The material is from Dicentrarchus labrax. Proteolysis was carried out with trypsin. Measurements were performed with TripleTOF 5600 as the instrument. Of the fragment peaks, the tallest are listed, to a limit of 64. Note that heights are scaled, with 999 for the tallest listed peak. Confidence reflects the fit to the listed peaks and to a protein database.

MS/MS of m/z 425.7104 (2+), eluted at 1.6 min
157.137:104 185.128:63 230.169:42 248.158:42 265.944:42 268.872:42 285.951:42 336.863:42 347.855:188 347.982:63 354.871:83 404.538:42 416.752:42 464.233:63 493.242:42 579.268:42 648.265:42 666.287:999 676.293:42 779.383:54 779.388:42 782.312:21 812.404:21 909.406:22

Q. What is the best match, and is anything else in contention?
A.
- ALSDSETK 99%

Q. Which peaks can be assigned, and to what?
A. 185.128 is b2, 248.158 is y2, 464.233 is y4, 579.268 is y5, 666.287 is y6, 779.383 is y7